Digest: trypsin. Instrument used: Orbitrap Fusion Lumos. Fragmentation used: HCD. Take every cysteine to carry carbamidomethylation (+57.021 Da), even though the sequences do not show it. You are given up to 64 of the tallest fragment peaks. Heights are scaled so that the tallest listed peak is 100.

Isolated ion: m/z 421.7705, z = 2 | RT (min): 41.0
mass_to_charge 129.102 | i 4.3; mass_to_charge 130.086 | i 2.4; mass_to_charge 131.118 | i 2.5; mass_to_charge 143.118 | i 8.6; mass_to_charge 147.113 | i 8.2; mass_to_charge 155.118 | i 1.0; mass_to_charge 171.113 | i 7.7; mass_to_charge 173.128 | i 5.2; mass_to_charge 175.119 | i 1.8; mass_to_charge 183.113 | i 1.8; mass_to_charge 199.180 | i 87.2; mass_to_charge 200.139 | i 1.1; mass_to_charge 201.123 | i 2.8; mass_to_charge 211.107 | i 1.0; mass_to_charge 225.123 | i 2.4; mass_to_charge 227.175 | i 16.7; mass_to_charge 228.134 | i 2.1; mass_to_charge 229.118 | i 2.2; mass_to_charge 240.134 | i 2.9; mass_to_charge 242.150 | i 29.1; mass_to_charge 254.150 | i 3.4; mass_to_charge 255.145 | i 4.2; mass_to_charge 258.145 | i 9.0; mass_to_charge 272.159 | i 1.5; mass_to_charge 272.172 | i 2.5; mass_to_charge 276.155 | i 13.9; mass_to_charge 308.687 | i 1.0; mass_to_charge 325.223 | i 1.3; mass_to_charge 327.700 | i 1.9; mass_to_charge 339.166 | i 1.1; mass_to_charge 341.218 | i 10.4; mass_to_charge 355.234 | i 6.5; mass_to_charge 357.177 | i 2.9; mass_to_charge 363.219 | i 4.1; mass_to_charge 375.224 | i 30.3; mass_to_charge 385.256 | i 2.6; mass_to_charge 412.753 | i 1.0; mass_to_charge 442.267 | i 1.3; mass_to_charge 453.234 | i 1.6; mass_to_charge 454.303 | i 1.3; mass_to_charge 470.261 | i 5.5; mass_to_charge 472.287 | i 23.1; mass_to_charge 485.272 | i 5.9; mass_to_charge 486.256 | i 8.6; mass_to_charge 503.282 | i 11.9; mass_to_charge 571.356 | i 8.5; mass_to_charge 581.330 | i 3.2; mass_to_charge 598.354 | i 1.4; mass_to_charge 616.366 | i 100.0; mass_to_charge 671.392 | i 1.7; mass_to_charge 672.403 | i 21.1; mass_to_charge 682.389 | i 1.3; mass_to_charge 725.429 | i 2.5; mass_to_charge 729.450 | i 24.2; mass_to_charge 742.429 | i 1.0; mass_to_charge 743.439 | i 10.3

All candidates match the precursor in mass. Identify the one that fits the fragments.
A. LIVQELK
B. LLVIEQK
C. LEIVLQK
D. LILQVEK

The peptide is LILQVEK (D). b and y ions matched to peaks: 6 for A, 5 for B, 2 for C and 8 for D.

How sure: 0.99
Ions assigned:
| m/z | ion |
|---|---|
| 147.113 | y1 |
| 276.155 | y2 |
| 375.224 | y3 |
| 503.282 | y4 |
| 616.366 | y5 |
| 308.687 | y5(2+) |
| 729.450 | y6 |
| 227.175 | b2 |
| 129.102 | y1-18 |
| 130.086 | y1-17 |
| 258.145 | y2-18 |
| 485.272 | y4-18 |
| 486.256 | y4-17 |
| 598.354 | y5-18 |
| 199.180 | a2 |
| 200.139 | internal-QV-28 |
| 201.123 | internal-VE-28 |
| 211.107 | internal-VE-18 |
| 228.134 | internal-QV |
| 229.118 | internal-VE |
| 242.150 | internal-LQ |
| 339.166 | internal-QVE-18 |
| 341.218 | internal-LQV |
| 355.234 | internal-ILQ |
| 357.177 | internal-QVE |
| 454.303 | internal-ILQV |
| 470.261 | internal-LQVE |